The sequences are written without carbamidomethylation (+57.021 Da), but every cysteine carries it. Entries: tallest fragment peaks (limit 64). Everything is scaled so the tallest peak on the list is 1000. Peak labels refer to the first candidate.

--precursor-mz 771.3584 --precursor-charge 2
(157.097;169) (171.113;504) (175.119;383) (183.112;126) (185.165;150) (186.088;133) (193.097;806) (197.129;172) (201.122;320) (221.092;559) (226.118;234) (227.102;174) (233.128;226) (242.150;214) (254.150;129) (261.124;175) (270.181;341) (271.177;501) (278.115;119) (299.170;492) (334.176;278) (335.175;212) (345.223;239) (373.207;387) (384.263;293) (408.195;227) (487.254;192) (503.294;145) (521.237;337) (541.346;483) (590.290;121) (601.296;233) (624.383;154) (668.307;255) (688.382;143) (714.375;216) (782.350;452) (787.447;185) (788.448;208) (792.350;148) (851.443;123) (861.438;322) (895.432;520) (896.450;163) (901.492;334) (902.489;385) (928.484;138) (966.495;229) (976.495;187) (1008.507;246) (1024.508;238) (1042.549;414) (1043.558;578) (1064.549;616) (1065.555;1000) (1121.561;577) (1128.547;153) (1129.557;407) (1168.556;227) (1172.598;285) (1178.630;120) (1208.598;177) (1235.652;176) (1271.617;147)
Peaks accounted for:
y(3) 335.175
y(5) 521.237
y(6) 668.307
y(7) 782.350
y(8) 895.432
y(9) 1008.507
y(10) 1168.556
y(2)-NH3 261.124
Sequences that fit:
- GTTNCLLNFGEGMK 90%
Modified residues: only the fixed ones
Chemical formula: C64H104N18O22S2
Calculated mass: 1540.7014 Da
Precursor mass error: +0.5 ppm
Matched intensity: 13%
Bond coverage: 7 of 13
Protein's organism: Cupriavidus metallidurans
Probable co-eluting peptide: LGAGIYNYM(ox)PVGLR, 2+, precursor 770.40. Ions: b(2) 171.113, y(1) 175.119, b(3) 242.150, b(4) 299.170, y(3) 345.223, y(5) 541.346, y(6) 688.382, y(7) 851.443, y(9) 1128.547

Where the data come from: organism=Cupriavidus metallidurans CH34. Peptides were produced with trypsin as the protease. Acquisition: HCD on Orbitrap Exploris 480.